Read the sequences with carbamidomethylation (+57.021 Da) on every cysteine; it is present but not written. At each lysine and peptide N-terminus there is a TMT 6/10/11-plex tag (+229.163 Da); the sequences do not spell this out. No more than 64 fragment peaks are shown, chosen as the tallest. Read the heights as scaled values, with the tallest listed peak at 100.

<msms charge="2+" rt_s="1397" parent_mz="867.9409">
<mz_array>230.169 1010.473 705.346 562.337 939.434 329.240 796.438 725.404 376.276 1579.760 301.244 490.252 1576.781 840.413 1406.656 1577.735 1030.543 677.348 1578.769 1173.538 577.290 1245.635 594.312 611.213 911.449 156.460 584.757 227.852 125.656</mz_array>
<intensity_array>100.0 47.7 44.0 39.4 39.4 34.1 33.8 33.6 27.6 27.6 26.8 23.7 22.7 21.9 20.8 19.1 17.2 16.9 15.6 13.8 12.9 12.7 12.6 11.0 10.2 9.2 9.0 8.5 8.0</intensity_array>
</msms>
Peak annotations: y1 +K 376.276 | y3 +GE 562.337 | y4 +Y 725.404 | y5 +A 796.438 | y7 +YA 1030.543 | y10 +CSQ[+0.9840] 1406.656 | b1 +V 329.240 | b4 +CSQ[+0.9840] 705.346 | b6 +YA 939.434 | b7 +A 1010.473 | b8 +Y 1173.538 | a1 301.244 | a4 677.348 | a6 911.449 | whole tag 230.169
Best match: VCSQ[+0.9840]YAAYGEK, 65%

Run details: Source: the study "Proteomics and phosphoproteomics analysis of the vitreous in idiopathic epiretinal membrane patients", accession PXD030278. The sample derives from Homo sapiens. Recorded for this sample: material: vitreous humor. The sample was digested using trypsin. The spectra come from Orbitrap Exploris 480, and fragmentation was by HCD.